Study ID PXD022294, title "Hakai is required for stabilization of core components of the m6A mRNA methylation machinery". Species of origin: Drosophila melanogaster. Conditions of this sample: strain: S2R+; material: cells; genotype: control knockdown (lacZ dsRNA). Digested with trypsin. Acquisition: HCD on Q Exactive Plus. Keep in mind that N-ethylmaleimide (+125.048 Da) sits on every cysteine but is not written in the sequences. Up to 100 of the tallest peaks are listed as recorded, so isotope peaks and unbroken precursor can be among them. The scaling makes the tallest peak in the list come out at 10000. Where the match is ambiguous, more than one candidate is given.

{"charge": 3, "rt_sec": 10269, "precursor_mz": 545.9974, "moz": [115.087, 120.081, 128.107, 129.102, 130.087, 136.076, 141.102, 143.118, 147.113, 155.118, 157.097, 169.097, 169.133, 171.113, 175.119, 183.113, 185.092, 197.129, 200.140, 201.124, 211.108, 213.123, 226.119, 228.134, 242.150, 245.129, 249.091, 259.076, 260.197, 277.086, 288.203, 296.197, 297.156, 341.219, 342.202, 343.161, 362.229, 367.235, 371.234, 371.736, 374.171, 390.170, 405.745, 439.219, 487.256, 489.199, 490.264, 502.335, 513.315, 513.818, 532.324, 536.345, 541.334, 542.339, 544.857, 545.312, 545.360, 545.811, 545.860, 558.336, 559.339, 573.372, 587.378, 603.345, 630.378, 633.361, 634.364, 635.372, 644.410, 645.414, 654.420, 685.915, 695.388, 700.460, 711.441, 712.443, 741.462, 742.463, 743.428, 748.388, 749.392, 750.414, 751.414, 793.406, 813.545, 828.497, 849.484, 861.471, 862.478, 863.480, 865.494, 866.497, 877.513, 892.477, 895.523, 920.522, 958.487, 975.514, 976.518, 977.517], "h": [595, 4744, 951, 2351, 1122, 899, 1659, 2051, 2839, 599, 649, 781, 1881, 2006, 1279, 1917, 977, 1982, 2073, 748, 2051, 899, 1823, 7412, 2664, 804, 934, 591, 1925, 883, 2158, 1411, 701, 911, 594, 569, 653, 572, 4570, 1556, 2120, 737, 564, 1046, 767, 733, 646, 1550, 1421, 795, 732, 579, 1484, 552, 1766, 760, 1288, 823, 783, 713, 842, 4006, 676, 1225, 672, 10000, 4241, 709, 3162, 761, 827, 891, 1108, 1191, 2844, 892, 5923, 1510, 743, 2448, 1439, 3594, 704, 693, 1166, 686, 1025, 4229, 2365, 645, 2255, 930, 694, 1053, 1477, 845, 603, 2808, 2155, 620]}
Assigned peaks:
175.119	y1 +R
288.203	y2 +L
502.335	y4 +TL
573.372	y5 +A
644.410	y6 +A
741.462	y7 +P
371.234	y7^2
828.497	y8 +S
200.140	b2 +KA
541.334	b5 +LLD
654.420	b6 +I
711.441	b7 +G
895.523	b9 +PS
362.229	y7-H2O^2
405.745	y8-H2O^2
183.113	b2-NH3
296.197	b3-NH3
877.513	b9-H2O
342.202	internal LLD
371.736	y7^2 isotope
542.339	b5 isotope
645.414	y6 isotope
712.443	b7 isotope
742.463	y7 isotope
Leading candidate: KALLDIGPSPAATLLR (0.99)
Monoisotopic mass: 1634.9719 Da | Error: -1.0 ppm | Intensity explained: 27% | Backbone bonds with an ion: 11 of 15 | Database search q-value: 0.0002 | Protein match: Activated Cdc42 kinase-like (Ack-like, Q9I7F7) | Measured neutral mass: 1634.970 Da
Looks chimeric with: GLAVFISDIR (2+), giving b2 171.113, b3 242.150, b4 341.219, y4 490.264, y5 603.345, y6 750.414, y7 849.484, y8 920.522